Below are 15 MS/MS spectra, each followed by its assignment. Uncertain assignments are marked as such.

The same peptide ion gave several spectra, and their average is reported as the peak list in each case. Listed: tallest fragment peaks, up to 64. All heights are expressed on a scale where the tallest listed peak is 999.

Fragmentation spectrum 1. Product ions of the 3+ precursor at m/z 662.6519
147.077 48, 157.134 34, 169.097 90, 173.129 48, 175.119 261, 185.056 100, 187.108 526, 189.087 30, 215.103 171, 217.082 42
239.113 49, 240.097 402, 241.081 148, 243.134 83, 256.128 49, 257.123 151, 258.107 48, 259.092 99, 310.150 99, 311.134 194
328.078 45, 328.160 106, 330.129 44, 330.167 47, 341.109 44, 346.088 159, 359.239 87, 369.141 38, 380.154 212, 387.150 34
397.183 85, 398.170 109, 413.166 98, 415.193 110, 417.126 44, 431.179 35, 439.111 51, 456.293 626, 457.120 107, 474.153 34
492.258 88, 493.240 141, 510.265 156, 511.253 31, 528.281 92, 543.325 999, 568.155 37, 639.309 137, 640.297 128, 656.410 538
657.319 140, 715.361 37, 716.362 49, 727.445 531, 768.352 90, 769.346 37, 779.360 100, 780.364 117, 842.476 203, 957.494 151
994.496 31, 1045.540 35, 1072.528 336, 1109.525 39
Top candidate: QQASLEEQN[Deamidated]N[Deamidated]DALSPAIR
Chance of being right: 99%
Competing matches: n/a
Fragment matches: y1 = 175.119; y3 = 359.239; y4 = 456.293; y5 = 543.325; y6 = 656.410; y7 = 727.445; y8 = 842.476; y9 = 957.494; y10 = 1072.528; b2 = 257.123; b3 = 328.160; b4 = 415.193; b5 = 528.281; b6 = 657.319; b2-H2O = 239.113; b2-NH3 = 240.097; b3-H2O = 310.150; b3-NH3 = 311.134; b4-H2O = 397.183; b4-NH3 = 398.170; b5-H2O = 510.265; b5-NH3 = 511.253; b6-H2O = 639.309; b6-NH3 = 640.297; b7-H2O = 768.352; b7-NH3 = 769.346; PA internal = 169.097; EE-H2O internal = 241.081; LE internal = 243.134; SPA internal = 256.128; EQ internal = 258.107; EE internal = 259.092; SLE internal = 330.167; N[Deamidated]N[Deamidated]D internal = 346.088; EEQ-H2O internal = 369.141; EEQ internal = 387.150; N[Deamidated]N[Deamidated]DA internal = 417.126; QN[Deamidated]N[Deamidated]D internal = 474.153

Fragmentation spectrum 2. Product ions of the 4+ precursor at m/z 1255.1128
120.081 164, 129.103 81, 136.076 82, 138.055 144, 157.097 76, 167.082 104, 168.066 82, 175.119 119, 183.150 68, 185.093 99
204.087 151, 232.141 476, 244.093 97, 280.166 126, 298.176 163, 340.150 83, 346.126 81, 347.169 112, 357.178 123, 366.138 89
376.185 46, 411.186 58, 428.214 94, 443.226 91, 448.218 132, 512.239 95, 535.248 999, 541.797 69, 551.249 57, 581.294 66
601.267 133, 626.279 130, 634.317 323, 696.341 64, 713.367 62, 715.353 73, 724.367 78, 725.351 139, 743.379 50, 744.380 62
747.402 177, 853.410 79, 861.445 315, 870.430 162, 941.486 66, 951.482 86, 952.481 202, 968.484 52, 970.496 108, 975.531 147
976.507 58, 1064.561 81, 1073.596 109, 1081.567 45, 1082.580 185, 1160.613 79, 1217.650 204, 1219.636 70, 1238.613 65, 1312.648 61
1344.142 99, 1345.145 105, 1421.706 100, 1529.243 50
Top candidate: QDLATGGVQVLSSTFLDETPSLAPN[Deamidated]GTMVIYSSSQGM[Oxidation]GSVLNLVSTDGR
Chance of being right: 75%
Competing matches: QDLATGGVQVLSSTFLDETPSLAPN[Deamidated]GTM[Oxidation]VIYSSSQGMGSVLNLVSTDGR - 15%
Fragment matches, assuming the first: y1 = 175.119; y2 = 232.141; y3 = 347.169; y4 = 448.218; y5 = 535.248; y6 = 634.317; y7 = 747.402; y8 = 861.445; y10 = 1073.596; y12 = 1217.650; y14 = 1421.706; y26²⁺ = 1344.142; b2 = 244.093; b3 = 357.178; b4 = 428.214; b9 = 870.430; b11 = 1082.580; b3-NH3 = 340.150; b4-NH3 = 411.186; b5-NH3 = 512.239; b7-NH3 = 626.279; b8-H2O = 724.367; b8-NH3 = 725.351; b9-NH3 = 853.410; b10-NH3 = 952.481; GV-CO internal = 129.103; GV internal = 157.097; PS-H2O internal = 167.082; PS internal = 185.093; PSL-H2O internal = 280.166; PSL internal = 298.176; DET internal = 346.126; FLD internal = 376.185; PSLAPN[Deamidated] internal = 581.294; PN[Deamidated]GTMV internal = 601.267; F immonium = 120.081; Y immonium = 136.076

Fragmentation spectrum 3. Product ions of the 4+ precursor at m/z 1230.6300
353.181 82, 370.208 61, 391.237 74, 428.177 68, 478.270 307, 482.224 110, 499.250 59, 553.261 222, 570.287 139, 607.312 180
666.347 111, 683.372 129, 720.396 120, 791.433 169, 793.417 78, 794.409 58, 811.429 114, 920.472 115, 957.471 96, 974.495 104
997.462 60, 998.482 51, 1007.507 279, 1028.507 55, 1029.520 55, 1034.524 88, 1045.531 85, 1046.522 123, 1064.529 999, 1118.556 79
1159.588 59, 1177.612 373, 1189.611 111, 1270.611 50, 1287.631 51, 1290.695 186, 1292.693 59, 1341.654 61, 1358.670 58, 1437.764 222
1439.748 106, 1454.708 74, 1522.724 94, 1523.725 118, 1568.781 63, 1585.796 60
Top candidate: QIQEALQYANQAQVTKPQIQQTGEDITQDTLFLLGSEALESMIK
Chance of being right: 99%
Competing matches: n/a
Fragment matches: y3 = 391.237; y4 = 478.270; y5 = 607.312; y6 = 720.396; y7 = 791.433; y8 = 920.472; y9 = 1007.507; y10 = 1064.529; y11 = 1177.612; y12 = 1290.695; y13 = 1437.764; b3 = 370.208; b4 = 499.250; b5 = 570.287; b6 = 683.372; b7 = 811.429; b8 = 974.495; b9 = 1045.531; b11 = 1287.631; b12 = 1358.670; b14 = 1585.796; y10-H2O = 1046.522; b3-NH3 = 353.181; b4-NH3 = 482.224; b5-NH3 = 553.261; b6-NH3 = 666.347; b7-H2O = 793.417; b7-NH3 = 794.409; b8-NH3 = 957.471; b9-NH3 = 1028.507; b11-NH3 = 1270.611; b12-NH3 = 1341.654; b14-NH3 = 1568.781; b9-NH3 13C = 1029.520

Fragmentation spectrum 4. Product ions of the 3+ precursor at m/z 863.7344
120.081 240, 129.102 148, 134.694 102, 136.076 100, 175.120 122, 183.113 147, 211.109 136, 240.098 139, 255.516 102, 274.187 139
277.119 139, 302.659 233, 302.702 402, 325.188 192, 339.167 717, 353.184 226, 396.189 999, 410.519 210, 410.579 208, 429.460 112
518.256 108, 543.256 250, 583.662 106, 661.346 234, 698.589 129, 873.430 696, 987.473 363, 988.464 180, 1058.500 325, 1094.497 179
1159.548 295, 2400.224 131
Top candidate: Q[Gln->pyro-Glu]VQGFEIN[Deamidated]GN[Deamidated]TGSLTANPDC[Carbamidomethyl]VINR
Chance of being right: 90%
Competing matches: n/a
Fragment matches: y1 = 175.120; y5 = 661.346; y7 = 873.430; y8 = 987.473; y9 = 1058.500; y10 = 1159.548; b2 = 211.109; b3 = 339.167; b4 = 396.189; b5 = 543.256; a2 = 183.113; FE internal = 277.119; F immonium = 120.081; y8 13C = 988.464

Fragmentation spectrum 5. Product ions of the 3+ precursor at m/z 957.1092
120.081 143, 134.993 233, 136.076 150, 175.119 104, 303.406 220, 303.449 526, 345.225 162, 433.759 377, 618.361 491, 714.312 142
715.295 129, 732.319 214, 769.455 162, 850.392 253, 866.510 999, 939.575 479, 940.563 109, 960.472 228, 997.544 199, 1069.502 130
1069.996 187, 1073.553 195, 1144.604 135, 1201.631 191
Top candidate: QGGSSDVTPN[Deamidated]GFSAM[Oxidation]NTGFMPPLAAIER
Chance of being right: 75%
Competing matches: QGGSSDVTPNGFSAM[Oxidation]N[Deamidated]TGFMPPLAAIER - 15%
Fragment matches, assuming the first: y1 = 175.119; y7 = 769.455; y8 = 866.510; y8²⁺ = 433.759; y9 = 997.544; y10 = 1144.604; y11 = 1201.631; y20²⁺ = 1069.502; b8 = 732.319; b8-H2O = 714.312; b8-NH3 = 715.295; F immonium = 120.081; y20²⁺ 13C = 1069.996

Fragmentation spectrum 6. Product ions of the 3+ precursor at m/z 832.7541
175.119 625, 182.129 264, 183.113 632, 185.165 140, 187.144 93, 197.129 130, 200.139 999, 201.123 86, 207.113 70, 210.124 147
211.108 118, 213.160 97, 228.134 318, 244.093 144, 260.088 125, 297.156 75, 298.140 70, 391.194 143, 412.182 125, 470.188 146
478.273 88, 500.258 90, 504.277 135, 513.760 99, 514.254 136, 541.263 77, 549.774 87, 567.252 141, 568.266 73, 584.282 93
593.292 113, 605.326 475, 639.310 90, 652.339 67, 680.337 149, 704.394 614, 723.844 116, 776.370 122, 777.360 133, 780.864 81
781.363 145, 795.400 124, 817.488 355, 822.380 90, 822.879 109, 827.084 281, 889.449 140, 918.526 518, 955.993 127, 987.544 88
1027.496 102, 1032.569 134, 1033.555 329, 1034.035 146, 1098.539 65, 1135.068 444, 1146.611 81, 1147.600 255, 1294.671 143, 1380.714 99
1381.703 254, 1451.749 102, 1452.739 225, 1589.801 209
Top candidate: QVSDGVAHIHASFNN[Deamidated]TIVTITDR
Chance of being right: 65%
Competing matches: QVSDGVAHIHASFN[Deamidated]NTIVTITDR - 30%
Fragment matches, assuming the first: y1 = 175.119; y3 = 391.194; y4 = 504.277; y5 = 605.326; y6 = 704.394; y7 = 817.488; y8 = 918.526; y9 = 1033.555; y10 = 1147.600; y11 = 1294.671; y12 = 1381.703; y13 = 1452.739; y14 = 1589.801; y14²⁺ = 795.400; y17²⁺ = 955.993; y19²⁺ = 1034.035; y21²⁺ = 1135.068; b2 = 228.134; b2-H2O = 210.124; b2-NH3 = 211.108; b3-H2O = 297.156; b3-NH3 = 298.140; b4-H2O = 412.182; b5-NH3 = 470.188; b6-H2O = 568.266; b7-H2O = 639.310; b8-H2O = 776.370; b8-NH3 = 777.360; b9-H2O = 889.449; b10-NH3 = 1027.496; b10-H2O²⁺ = 513.760; b10-NH3²⁺ = 514.254; b11-NH3 = 1098.539; b11-NH3²⁺ = 549.774; b12-NH3²⁺ = 593.292; b14-NH3²⁺ = 723.844; b15-H2O²⁺ = 780.864; b15-NH3²⁺ = 781.363; a2 = 200.139; p-NH3³⁺ = 827.084; VT-H2O internal = 183.113; IV-CO internal = 185.165; VT internal = 201.123; IV internal = 213.160; SDG internal = 260.088

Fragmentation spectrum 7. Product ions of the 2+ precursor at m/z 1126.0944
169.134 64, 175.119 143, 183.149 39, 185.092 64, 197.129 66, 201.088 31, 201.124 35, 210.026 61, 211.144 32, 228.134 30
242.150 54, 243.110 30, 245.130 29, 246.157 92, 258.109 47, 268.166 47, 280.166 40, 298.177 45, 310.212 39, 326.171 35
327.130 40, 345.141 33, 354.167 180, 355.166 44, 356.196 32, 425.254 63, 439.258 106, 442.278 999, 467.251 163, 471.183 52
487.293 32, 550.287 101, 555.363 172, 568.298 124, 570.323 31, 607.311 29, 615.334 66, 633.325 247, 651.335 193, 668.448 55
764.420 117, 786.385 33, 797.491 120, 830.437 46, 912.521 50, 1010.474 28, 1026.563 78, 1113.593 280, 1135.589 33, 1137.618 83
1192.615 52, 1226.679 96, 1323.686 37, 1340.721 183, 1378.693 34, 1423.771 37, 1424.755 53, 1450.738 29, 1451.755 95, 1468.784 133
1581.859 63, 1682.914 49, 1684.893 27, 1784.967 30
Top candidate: Q[Gln->pyro-Glu]ELLTTLQN[Deamidated]LSNDELLPVAR
Chance of being right: 98%
Competing matches: n/a
Fragment matches: y1 = 175.119; y2 = 246.157; y4 = 442.278; y5 = 555.363; y6 = 668.448; y7 = 797.491; y8 = 912.521; y9 = 1026.563; y10 = 1113.593; y11 = 1226.679; b3 = 354.167; b4 = 467.251; b5 = 568.298; y4-NH3 = 425.254; y12-H2O = 1323.686; y13-H2O = 1451.755; b5-H2O = 550.287; b6-H2O = 651.335; b7-H2O = 764.420; a3 = 326.171; a4 = 439.258; PV-CO internal = 169.134; LP-CO internal = 183.149; PV internal = 197.129; LS internal = 201.124; LP internal = 211.144; LQ internal = 242.150; PVA internal = 268.166; LPV internal = 310.212; b3 13C = 355.166

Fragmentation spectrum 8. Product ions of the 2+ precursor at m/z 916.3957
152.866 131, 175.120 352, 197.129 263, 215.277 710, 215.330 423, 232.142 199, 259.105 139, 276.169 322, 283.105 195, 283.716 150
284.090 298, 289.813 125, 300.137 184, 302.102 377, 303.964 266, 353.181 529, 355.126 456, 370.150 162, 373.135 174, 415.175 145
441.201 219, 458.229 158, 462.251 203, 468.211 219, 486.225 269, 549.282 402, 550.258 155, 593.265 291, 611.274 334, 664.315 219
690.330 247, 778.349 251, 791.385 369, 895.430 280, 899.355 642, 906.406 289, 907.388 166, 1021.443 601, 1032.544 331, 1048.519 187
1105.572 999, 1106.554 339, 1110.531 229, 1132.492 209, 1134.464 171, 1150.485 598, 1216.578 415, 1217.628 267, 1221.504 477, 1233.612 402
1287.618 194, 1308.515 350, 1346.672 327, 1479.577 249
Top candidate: Q[Gln->pyro-Glu]IQGNSAENENN[Deamidated]SWTR
Chance of being right: 90%
Competing matches: Q[Gln->pyro-Glu]IQGNSAENEN[Deamidated]NSWTR - 10%
Fragment matches, assuming the first: y1 = 175.120; y2 = 276.169; y3 = 462.251; y4 = 549.282; y5 = 664.315; y6 = 778.349; y7 = 907.388; y8 = 1021.443; y9 = 1150.485; y10 = 1221.504; y11 = 1308.515; y13 = 1479.577; b3 = 353.181; b6 = 611.274; y9-H2O = 1132.492; b6-H2O = 593.265; a2 = 197.129; GNS internal = 259.105; ENE-H2O internal = 355.126; ENE internal = 373.135

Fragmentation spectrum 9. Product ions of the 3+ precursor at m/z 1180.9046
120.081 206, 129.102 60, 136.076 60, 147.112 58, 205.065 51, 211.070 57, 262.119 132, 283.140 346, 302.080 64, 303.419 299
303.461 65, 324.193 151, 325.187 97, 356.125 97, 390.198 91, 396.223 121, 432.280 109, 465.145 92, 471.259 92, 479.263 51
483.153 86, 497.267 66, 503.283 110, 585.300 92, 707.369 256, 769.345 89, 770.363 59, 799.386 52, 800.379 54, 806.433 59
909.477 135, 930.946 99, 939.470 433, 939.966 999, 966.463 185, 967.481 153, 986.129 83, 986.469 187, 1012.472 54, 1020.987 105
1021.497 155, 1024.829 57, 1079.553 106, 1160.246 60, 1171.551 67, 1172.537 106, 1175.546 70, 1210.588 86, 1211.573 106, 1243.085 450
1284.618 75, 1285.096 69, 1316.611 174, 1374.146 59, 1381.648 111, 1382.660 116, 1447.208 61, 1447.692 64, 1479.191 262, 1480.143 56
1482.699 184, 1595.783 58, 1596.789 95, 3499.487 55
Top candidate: Q[Gln->pyro-Glu]VIFNPNLFPYENM[Oxidation]EGKIDRPEEYADIATK
Chance of being right: 60%
Competing matches: n/a
Fragment matches: y1 = 147.112; y4 = 432.280; y21²⁺ = 1243.085; y22²⁺ = 1316.611; b3 = 324.193; b4 = 471.259; b5 = 585.300; b8 = 909.477; y1-H2O = 129.102; y22-CH4SO²⁺ = 1284.618; PNL internal = 325.187; F immonium = 120.081; Y immonium = 136.076

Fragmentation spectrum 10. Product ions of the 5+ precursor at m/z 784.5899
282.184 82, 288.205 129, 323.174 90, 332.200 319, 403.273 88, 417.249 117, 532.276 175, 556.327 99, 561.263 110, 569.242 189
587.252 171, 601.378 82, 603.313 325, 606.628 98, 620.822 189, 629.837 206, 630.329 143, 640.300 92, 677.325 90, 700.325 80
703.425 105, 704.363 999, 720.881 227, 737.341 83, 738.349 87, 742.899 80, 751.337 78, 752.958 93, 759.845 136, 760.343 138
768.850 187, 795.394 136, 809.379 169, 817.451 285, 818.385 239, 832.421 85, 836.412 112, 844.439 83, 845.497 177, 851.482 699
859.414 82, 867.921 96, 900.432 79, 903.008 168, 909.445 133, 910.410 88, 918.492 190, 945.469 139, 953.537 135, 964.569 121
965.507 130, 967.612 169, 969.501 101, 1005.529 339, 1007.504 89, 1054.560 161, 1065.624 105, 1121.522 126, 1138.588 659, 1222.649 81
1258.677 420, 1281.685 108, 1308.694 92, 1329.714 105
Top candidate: QEPTDTPVSHDDTIVVTAAEQNLQAPGVSTITADEIR
Chance of being right: 90%
Competing matches: n/a
Fragment matches: y2 = 288.205; y3 = 417.249; y4 = 532.276; y5 = 603.313; y6 = 704.363; y7 = 817.451; y8 = 918.492; y9 = 1005.529; y12 = 1258.677; y12²⁺ = 629.837; y13 = 1329.714; b14²⁺ = 768.850; b15²⁺ = 818.385; b16²⁺ = 867.921; y14-NH3²⁺ = 720.881; b7-H2O = 751.337; b14-H2O²⁺ = 759.845; b14-NH3²⁺ = 760.343; b15-H2O²⁺ = 809.379; b16-NH3²⁺ = 859.414; b17-H2O²⁺ = 909.445; y12²⁺ 13C = 630.329

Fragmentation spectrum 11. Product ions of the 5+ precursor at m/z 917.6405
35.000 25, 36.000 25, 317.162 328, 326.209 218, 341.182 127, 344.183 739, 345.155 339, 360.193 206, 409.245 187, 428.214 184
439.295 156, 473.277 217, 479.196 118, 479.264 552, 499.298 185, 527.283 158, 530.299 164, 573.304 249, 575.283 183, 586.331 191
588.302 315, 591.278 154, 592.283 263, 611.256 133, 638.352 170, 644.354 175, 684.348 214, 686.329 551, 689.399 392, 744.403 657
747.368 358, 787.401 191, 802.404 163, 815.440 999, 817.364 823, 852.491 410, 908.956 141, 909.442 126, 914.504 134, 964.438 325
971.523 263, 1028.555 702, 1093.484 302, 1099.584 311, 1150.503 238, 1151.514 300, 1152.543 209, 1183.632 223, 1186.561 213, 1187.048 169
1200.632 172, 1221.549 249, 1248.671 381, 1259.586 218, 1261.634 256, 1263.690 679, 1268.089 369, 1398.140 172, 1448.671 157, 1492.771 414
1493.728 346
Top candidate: Q[Gln->pyro-Glu]RGDFVMFEGAQGTLLDIDHGTYPYVTSSNTTAGGVATGSGLGPR
Chance of being right: 90%
Competing matches: n/a
Fragment matches: y5 = 499.298; y6 = 586.331; y8 = 744.403; y9 = 815.440; y10 = 914.504; y11 = 971.523; y12 = 1028.555; y13 = 1099.584; y14 = 1200.632; b6 = 686.329; b7 = 817.364; b8 = 964.438; b9 = 1093.484; b10 = 1150.503; b11 = 1221.549; b22²⁺ = 1186.561; b23²⁺ = 1268.089; b25²⁺ = 1398.140; y14-NH3 = 1183.632; b23-NH3²⁺ = 1259.586; PYV internal = 360.193; b10 13C = 1151.514; b22²⁺ 13C = 1187.048

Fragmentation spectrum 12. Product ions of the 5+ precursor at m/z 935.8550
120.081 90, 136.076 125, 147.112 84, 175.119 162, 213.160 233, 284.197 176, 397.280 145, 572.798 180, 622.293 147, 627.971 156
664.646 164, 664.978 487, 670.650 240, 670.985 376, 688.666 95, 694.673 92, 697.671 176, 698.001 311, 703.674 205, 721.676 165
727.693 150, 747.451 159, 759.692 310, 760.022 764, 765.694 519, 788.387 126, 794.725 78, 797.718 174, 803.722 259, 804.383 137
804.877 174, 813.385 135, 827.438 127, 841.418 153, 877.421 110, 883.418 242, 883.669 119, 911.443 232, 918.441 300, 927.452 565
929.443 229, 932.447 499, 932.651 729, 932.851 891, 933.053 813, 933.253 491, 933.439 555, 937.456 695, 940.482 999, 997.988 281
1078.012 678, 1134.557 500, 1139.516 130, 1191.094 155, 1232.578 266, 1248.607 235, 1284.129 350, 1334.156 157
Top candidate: QAFHDASFM[Oxidation]LRPAHQQQVADILC[Carbamidomethyl]DPEASENDKYVALQFLR
Chance of being right: 90%
Competing matches: n/a
Fragment matches: y1 = 175.119; y6 = 747.451; y14²⁺ = 827.438; y16²⁺ = 940.482; y17²⁺ = 997.988; y18²⁺ = 1078.012; y19²⁺ = 1134.557; y20²⁺ = 1191.094; y21²⁺ = 1248.607; y22²⁺ = 1284.129; b14²⁺ = 813.385; b15²⁺ = 877.421; b16³⁺ = 627.971; b17³⁺ = 670.650; b18³⁺ = 703.674; b20³⁺ = 765.694; b14-H2O²⁺ = 804.383; b14-NH3²⁺ = 804.877; b20-NH3²⁺ = 1139.516; p-NH3⁵⁺ = 932.447; VAL internal = 284.197; F immonium = 120.081; Y immonium = 136.076; b17³⁺ 13C = 670.985; p-NH3⁵⁺ 13C = 932.651; p-NH3⁵⁺ 13C2 = 932.851; p-NH3⁵⁺ 13C3 = 933.053

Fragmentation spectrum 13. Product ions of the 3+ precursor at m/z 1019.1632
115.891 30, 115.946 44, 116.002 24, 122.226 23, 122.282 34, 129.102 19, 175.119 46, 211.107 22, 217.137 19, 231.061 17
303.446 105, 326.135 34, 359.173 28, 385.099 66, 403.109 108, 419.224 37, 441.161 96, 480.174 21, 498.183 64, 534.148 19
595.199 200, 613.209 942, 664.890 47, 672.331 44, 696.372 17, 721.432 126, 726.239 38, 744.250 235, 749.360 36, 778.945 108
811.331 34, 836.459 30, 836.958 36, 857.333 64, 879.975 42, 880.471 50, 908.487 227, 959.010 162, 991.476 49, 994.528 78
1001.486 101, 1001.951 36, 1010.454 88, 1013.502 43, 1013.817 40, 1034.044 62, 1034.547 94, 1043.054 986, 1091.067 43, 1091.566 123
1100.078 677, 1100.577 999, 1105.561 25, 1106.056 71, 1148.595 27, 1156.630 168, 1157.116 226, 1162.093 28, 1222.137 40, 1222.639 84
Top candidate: Q[Gln->pyro-Glu]VDDGDMINPATGSDDLGGTRASIGNVKLR
Chance of being right: 99%
Competing matches: n/a
Fragment matches: y1 = 175.119; y13²⁺ = 664.890; y14²⁺ = 721.432; y15²⁺ = 778.945; y16²⁺ = 836.459; y17²⁺ = 879.975; y18²⁺ = 908.487; y19²⁺ = 959.010; y20²⁺ = 994.528; y21²⁺ = 1043.054; y22²⁺ = 1100.078; y24²⁺ = 1222.137; b2 = 211.107; b3 = 326.135; b4 = 441.161; b5 = 498.183; b6 = 613.209; b7 = 744.250; b8 = 857.333; y21-H2O²⁺ = 1034.044; y21-NH3²⁺ = 1034.547; y22-H2O²⁺ = 1091.067; y22-NH3²⁺ = 1091.566; b5-H2O = 480.174; b6-H2O = 595.199; b7-H2O = 726.239; DD internal = 231.061; MIN internal = 359.173; DDGD internal = 403.109; y16²⁺ 13C = 836.958; y17²⁺ 13C = 880.471; y22²⁺ 13C = 1100.577; y24²⁺ 13C = 1222.639

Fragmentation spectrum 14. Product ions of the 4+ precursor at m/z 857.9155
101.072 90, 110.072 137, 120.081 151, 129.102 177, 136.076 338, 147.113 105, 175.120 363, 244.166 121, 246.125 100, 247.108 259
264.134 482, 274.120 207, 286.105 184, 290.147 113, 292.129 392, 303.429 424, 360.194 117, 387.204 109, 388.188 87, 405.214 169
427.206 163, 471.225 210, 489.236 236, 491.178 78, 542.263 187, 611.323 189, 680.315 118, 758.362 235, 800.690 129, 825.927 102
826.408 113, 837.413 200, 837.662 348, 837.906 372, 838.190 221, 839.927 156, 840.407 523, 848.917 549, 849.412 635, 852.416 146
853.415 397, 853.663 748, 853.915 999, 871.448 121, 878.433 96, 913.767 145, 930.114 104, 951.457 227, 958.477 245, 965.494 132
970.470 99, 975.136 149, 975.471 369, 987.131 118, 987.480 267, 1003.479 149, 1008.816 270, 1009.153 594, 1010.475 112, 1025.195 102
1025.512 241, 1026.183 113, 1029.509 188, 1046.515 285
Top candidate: QYITALNIIHYM[Oxidation]HDKYSYEASLM[Oxidation]ALHDR
Chance of being right: 90%
Competing matches: n/a
Fragment matches: y1 = 175.120; y2 = 290.147; y3 = 427.206; y5 = 611.323; y6 = 758.362; y7 = 871.448; y8 = 958.477; y9 = 1029.509; y22³⁺ = 913.767; y23³⁺ = 951.457; y24³⁺ = 975.136; y25³⁺ = 1008.816; y26³⁺ = 1046.515; b2 = 292.129; b3 = 405.214; b21³⁺ = 853.415; y8-NH3²⁺ = 471.225; b2-H2O = 274.120; b3-H2O = 387.204; b3-NH3 = 388.188; b4-NH3 = 489.236; a1 = 101.072; a2 = 264.134; p-NH3⁴⁺ = 853.663; KYSY internal = 542.263; H immonium = 110.072; Y immonium = 136.076; p-NH3⁴⁺ 13C = 853.915; y24³⁺ 13C = 975.471; y25³⁺ 13C = 1009.153

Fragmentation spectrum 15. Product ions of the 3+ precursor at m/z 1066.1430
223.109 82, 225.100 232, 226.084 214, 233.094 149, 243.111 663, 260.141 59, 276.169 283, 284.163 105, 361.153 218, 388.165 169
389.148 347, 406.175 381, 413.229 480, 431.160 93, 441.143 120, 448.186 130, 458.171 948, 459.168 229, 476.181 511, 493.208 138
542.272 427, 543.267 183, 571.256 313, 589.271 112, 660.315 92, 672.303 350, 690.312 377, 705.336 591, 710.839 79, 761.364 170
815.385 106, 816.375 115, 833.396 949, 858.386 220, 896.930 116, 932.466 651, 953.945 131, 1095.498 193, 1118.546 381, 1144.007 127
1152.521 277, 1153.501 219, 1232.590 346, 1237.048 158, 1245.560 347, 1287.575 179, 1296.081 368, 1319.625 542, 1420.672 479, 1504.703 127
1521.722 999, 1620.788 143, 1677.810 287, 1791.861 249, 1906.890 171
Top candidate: Q[Gln->pyro-Glu]NYSLTWNGGWDNGVTTSNWVQYEHTR
Chance of being right: 99%
Competing matches: n/a
Fragment matches: y2 = 276.169; y3 = 413.229; y4 = 542.272; y5 = 705.336; y6 = 833.396; y7 = 932.466; y8 = 1118.546; y9 = 1232.590; y10 = 1319.625; y10²⁺ = 660.315; y11 = 1420.672; y11²⁺ = 710.839; y12 = 1521.722; y12²⁺ = 761.364; y13 = 1620.788; y14 = 1677.810; y15 = 1791.861; y16 = 1906.890; y16²⁺ = 953.945; b2 = 226.084; b3 = 389.148; b4 = 476.181; b5 = 589.271; b6 = 690.312; y6-H2O = 815.385; y6-NH3 = 816.375; y12-NH3 = 1504.703; y19-NH3²⁺ = 1095.498; y20-NH3²⁺ = 1152.521; y21-NH3²⁺ = 1245.560; y22-NH3²⁺ = 1296.081; b4-H2O = 458.171; b5-H2O = 571.256; b6-H2O = 672.303; b7-H2O = 858.386; a3 = 361.153; a4 = 448.186; SNW internal = 388.165; b4-H2O 13C = 459.168; y4 13C = 543.267

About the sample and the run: This sample is of Escherichia coli origin. Fragmentation method: HCD.